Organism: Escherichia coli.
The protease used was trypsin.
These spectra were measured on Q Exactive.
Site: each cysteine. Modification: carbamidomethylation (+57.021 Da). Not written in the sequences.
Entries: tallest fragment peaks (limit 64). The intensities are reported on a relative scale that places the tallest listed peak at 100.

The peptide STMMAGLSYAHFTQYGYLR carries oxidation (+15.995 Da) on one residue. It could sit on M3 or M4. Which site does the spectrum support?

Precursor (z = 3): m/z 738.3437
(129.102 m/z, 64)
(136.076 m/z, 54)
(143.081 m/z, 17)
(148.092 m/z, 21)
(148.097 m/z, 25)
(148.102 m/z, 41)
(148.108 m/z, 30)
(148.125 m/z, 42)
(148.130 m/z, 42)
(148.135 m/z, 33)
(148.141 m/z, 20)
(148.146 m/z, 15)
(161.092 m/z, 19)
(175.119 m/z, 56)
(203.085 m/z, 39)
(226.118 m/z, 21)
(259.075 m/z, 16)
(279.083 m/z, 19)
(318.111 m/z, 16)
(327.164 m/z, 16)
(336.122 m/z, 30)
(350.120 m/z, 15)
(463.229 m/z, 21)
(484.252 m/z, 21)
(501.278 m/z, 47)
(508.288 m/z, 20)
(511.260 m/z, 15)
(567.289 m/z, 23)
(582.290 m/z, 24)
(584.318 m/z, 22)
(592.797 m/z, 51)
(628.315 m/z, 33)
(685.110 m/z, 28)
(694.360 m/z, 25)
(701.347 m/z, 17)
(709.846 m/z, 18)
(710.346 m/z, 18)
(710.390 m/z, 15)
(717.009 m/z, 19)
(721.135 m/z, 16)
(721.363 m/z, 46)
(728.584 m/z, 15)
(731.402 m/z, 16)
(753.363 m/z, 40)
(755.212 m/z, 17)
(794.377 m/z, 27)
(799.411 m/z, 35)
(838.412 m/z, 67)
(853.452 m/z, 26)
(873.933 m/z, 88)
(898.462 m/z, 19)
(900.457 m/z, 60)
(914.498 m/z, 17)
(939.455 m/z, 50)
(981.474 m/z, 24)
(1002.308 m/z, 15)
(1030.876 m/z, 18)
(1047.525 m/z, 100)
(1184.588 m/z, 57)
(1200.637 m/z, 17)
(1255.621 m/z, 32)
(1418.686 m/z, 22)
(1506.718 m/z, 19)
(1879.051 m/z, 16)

b3 at 336.122 and y16^2 at 939.455 will fit M3 but will not fit M4. It sits on M3: STM[+15.9949]MAGLSYAHFTQYGYLR.

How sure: very strong, 99%
Annotation:
y1	175.119
y4	508.288
y6	799.411
y7	900.457
y8	1047.525
y9	1184.588
y9^2	592.797
y10	1255.621
y10^2	628.315
y11	1418.686
y11^2	709.846
y12^2	753.363
y14^2	838.412
y15^2	873.933
y16^2	939.455
b3	336.122
b3-H2O	318.111
a2	161.092
precursor-CH4SO^3	717.009
internal-MA	203.085
internal-M[+15.9949]M	279.083
internal-M[+15.9949]MA	350.120
imm. Y	136.076
y11^2 isotope	710.346